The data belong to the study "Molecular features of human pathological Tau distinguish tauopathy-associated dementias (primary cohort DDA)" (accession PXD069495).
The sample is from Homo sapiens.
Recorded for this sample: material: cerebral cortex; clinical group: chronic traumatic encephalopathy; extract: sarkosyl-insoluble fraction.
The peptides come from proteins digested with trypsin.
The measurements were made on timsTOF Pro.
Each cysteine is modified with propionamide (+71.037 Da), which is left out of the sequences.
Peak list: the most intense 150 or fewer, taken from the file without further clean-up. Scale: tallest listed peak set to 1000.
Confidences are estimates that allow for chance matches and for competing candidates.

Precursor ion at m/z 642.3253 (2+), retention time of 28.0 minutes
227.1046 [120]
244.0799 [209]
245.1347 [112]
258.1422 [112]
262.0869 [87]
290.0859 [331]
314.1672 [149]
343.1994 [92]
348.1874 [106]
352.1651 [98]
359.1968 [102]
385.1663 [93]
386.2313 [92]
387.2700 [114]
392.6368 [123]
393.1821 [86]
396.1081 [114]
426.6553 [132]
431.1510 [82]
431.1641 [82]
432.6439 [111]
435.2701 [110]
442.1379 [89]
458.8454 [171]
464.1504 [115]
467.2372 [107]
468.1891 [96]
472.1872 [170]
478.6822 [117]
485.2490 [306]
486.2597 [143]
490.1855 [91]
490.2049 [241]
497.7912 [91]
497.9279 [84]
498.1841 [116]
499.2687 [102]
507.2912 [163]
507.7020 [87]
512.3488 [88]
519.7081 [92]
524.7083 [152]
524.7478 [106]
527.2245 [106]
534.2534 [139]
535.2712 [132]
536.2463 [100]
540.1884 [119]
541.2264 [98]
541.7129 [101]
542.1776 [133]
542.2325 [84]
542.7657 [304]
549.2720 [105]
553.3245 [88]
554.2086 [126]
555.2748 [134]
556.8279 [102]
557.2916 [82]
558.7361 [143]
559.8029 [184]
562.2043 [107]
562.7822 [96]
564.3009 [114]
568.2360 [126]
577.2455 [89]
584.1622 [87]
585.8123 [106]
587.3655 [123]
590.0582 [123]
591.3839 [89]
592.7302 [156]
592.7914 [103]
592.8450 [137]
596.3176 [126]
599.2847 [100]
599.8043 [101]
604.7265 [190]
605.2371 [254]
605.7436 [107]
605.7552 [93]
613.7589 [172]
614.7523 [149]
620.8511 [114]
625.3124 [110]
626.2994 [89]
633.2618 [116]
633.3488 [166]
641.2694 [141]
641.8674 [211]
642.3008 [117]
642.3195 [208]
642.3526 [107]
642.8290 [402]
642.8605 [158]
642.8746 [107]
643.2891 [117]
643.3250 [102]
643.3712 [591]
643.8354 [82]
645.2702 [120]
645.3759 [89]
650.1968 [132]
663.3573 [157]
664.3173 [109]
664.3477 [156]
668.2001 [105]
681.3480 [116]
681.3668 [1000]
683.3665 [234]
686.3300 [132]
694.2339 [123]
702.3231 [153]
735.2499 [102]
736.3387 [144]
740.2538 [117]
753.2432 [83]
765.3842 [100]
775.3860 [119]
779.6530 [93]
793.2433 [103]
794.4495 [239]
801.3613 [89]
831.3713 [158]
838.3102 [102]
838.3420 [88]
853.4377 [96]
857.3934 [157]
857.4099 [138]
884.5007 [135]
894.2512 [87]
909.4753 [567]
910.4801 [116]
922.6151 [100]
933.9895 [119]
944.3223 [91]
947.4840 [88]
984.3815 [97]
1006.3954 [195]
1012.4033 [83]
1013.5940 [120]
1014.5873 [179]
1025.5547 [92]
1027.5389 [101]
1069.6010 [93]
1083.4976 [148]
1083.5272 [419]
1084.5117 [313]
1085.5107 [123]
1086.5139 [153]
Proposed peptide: SICDLPVHSNK (0.99)
Protein match: Matrin-3 (MATR3, P43243) | Taxon: Homo sapiens | Cleavage: one end was not made by the enzyme
Peak annotations: 348.1874 y3, 485.2490 y4, 681.3668 y6, 794.4495 y7, 909.4753 y8, 1083.5272 y9, 490.2049 b4, 467.2372 y4-H2O, 663.3573 y6-H2O, 664.3477 y6-NH3, 472.1872 b4-H2O, 642.3195 precursor++, 910.4801 y8 isotope